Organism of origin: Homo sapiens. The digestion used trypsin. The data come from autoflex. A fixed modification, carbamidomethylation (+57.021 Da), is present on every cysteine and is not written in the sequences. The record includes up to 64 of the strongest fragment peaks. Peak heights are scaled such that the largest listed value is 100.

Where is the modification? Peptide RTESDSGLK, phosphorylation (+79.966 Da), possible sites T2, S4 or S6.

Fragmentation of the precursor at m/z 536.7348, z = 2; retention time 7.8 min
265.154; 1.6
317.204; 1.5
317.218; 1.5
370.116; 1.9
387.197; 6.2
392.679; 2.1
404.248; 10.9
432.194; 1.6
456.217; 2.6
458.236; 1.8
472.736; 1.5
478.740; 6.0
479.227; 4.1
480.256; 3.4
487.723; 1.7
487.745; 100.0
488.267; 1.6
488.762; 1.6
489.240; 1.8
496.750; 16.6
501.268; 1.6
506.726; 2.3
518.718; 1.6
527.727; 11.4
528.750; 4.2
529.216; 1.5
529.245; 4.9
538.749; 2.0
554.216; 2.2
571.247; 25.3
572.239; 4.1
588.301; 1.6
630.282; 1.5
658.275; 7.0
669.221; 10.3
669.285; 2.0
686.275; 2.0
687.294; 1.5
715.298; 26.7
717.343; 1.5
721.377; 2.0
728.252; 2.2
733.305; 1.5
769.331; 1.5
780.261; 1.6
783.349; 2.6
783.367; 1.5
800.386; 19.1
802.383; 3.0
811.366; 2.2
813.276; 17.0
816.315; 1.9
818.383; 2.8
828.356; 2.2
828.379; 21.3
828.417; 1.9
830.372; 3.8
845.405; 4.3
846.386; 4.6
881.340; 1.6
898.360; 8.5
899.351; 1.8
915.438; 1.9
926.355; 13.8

Checked against b3 at 387.197 and y6 at 686.275: S4 fits, no fit for T2. y4 at 404.248 and b5 at 669.221 will fit S4 but will not fit S6. It sits on S4: RTES(+79.97)DSGLK.

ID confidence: confident, 99%
Fragment annotation:
  317.218 y3
  370.116 b6-NH3^2
  387.197 b3
  404.248 y4
  456.217 b4-H3PO4
  487.745 precursor-H3PO4^2
  501.268 y5-H2O
  527.727 precursor-H2O^2
  571.247 b5-H3PO4
  588.301 y6-H3PO4
  658.275 b6-H3PO4
  669.221 b5
  686.275 y6
  715.298 b7-H3PO4
  717.343 y7-H3PO4
  813.276 b7
  818.383 y8-H3PO4
  828.379 b8-H3PO4
  898.360 y8-H2O
  926.355 b8